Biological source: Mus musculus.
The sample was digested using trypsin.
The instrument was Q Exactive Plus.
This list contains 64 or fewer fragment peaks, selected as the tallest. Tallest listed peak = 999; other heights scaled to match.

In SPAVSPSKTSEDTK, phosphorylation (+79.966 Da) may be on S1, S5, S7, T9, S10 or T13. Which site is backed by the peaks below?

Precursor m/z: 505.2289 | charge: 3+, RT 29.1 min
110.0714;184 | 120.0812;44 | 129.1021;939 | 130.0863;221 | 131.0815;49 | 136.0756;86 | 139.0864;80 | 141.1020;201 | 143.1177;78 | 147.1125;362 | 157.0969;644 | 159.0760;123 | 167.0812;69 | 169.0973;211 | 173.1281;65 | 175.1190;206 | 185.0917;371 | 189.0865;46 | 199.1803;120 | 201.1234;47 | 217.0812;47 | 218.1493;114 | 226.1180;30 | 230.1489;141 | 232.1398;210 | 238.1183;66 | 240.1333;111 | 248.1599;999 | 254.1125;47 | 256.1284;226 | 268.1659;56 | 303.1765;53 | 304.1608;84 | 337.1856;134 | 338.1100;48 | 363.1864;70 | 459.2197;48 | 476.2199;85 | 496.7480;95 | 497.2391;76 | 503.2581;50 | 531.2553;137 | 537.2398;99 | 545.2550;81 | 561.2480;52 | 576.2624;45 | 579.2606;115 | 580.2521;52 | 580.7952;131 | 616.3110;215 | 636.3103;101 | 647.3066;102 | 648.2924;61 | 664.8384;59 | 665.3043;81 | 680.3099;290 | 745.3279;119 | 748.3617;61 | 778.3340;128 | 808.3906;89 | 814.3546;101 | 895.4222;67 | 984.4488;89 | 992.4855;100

The modification must be on S5, not on S7, to fit y(9)++ at 496.7480 and y(9) at 992.4855. Putting the modification on S5 matches b(2) at 185.0917, b(3) at 256.1284 and y(12)++ at 665.3043; putting it on S1 does not. A fit to y(9)++ at 496.7480, y(6) at 680.3099 and y(9) at 992.4855 is obtained with S5 and not with T9. SPAVS[+79.9663]PSKTSEDTK, with S5 as the site.

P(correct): 0.99
Ions assigned: y(1) (147.11), y(2) (248.16), y(3) (363.19), y(5) (579.26), y(6) (680.31), y(9) (992.49), y(9)++ (496.75), y(10)++ (580.25), y(12)++ (665.30), y(13)+++ (476.22), b(2) (185.09), b(3) (256.13), y(1)-H2O (129.10), y(1)-NH3 (130.09), y(2)-H2O (230.15), y(5)-H2O (561.25), y(10)-H3PO4++ (531.26), y(11)-H3PO4++ (580.80), y(12)-H3PO4++ (616.31), y(13)-H3PO4++ (664.84), b(2)-H2O (167.08), b(3)-H2O (238.12), b(4)-H2O (337.19), a(2) (157.10), int(PA-CO) (141.10), int(PA) (169.10), int(TS) (189.09), int(SE) (217.08), int(PAV) (268.17), int(AVS[+79.9663]) (338.11)